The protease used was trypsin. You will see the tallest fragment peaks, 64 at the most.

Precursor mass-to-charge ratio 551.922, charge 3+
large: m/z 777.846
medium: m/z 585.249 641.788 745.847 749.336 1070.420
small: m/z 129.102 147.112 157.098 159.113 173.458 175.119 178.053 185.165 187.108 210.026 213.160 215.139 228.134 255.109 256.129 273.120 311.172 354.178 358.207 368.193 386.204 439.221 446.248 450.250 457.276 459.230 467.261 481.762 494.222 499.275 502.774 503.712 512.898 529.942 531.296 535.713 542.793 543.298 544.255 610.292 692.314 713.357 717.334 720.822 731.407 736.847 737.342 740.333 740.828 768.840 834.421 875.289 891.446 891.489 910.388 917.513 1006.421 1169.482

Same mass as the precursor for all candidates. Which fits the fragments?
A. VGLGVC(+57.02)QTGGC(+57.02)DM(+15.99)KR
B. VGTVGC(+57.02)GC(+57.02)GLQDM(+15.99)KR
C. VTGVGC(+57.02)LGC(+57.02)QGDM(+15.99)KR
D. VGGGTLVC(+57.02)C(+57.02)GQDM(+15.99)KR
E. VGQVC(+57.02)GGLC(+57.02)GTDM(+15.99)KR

VGGGTLVC(+57.02)C(+57.02)GQDM(+15.99)KR, listed as D. Matched ions (b and y): 6 for A, 6 for B, 5 for C, 13 for D and 7 for E.

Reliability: 0.99
Assigned peaks: 129.102 [a2] | 157.098 [b2] | 175.119 [y1] | 185.165 [LV-CO internal] | 213.160 [LV internal] | 215.139 [TL internal] | 273.120 [GGGT internal] | 354.178 [b5-H2O] | 450.250 [y3] | 467.261 [b6-H2O] | 503.712 [y8-CH4SO 2+] | 535.713 [y8 2+] | 585.249 [y9 2+] | 641.788 [y10 2+] | 692.314 [y11 2+] | 717.334 [y13-CH4SO 2+] | 720.822 [y12 2+] | 740.828 [y13-NH3 2+] | 745.847 [y14-CH4SO 2+] | 749.336 [y13 2+] | 768.840 [y14-H2O 2+] | 777.846 [y14 2+] | 910.388 [y7] | 1006.421 [y8-CH4SO] | 1070.420 [y8] | 1169.482 [y9]